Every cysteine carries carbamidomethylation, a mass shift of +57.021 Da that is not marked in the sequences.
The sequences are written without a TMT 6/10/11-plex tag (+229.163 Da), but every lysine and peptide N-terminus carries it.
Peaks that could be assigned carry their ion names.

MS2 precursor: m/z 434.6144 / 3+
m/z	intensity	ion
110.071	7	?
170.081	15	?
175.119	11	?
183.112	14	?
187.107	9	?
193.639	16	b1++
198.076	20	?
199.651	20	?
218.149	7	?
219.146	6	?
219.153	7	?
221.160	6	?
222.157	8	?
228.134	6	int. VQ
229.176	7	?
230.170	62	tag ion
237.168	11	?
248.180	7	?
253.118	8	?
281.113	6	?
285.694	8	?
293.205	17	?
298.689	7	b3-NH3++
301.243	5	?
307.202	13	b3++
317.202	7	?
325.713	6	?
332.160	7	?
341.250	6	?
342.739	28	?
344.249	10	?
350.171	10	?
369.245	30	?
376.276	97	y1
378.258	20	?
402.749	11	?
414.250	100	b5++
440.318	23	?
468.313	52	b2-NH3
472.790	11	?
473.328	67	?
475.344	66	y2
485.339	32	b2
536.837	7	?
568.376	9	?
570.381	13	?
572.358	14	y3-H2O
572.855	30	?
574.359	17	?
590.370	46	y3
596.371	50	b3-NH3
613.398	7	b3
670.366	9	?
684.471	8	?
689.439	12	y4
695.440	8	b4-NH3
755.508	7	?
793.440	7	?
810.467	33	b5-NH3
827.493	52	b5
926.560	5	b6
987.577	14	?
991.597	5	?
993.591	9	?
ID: RVQVDVK
Confidence: secure, 99%
Mods: only the fixed ones
Molecular formula: C52[13C]8H106N14[15N]2O15
Intensity explained: 54%
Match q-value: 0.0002
Residues whose order the peaks leave open: none

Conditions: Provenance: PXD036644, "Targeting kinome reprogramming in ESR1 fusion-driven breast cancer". The study's record names Homo sapiens and Mus musculus. Sample conditions: material: patient-derived xenograft tumor; clinical group: ER-positive breast cancer; fraction: 05. Protease used: trypsin. These are HCD spectra acquired on LTQ Orbitrap.